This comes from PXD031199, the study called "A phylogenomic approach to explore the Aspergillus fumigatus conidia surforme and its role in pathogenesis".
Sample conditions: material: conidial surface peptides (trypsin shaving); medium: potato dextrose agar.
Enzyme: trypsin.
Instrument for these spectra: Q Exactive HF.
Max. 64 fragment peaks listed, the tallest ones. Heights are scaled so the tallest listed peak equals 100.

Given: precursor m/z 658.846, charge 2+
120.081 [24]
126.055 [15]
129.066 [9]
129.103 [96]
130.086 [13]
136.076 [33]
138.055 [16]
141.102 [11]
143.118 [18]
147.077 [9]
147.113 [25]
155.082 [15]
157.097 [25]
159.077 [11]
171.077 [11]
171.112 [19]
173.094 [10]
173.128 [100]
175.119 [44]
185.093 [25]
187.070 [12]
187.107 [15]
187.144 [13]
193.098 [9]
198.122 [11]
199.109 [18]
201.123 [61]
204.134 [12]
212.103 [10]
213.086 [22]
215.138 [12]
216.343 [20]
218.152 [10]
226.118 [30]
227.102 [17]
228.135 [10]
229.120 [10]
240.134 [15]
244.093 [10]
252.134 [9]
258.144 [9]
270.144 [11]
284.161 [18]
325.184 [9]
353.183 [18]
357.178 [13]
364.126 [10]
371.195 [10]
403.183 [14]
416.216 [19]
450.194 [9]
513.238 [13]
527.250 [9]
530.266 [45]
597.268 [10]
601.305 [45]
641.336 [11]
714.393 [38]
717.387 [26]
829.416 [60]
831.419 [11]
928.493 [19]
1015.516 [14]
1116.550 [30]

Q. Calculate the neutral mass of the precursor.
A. In daltons, 1315.677, from (m/z − 1.00728) × 2.

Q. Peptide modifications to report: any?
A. No, none to report.

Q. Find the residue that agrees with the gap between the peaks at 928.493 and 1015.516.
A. The interval measures 87.023 and matches serine (S), residue mass 87.032.

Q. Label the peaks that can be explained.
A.
- 175.119: y1
- 530.266: y5
- 601.305: y6
- 714.393: y7
- 829.416: y8
- 928.493: y9
- 1015.516: y10
- 201.123: b2
- 513.238: y5-NH3
- 284.161: b3-H2O
- 371.195: b4-H2O
- 173.128: a2
- 403.183: TSVD internal

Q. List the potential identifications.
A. TVTSVDIAPNSGR - almost certain, 99%

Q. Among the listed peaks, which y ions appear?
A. y1, y5, y6, y7, y8, y9 and y10.

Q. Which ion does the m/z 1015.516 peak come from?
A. The ion at m/z 1015.516 is y10, corresponding to the last 10 residues (SVDIAPNSGR), charge 1+.

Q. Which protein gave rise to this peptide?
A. Actin-related protein 2/3 complex subunit (IFM53868_06004, A0ABQ1B0D5, Aspergillus udagawae), residues 56 to 68; number of other genes with the same peptide: 4.

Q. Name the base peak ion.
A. m/z 173.128: a2, the first 2 residues (TV), charge 1+, minus CO.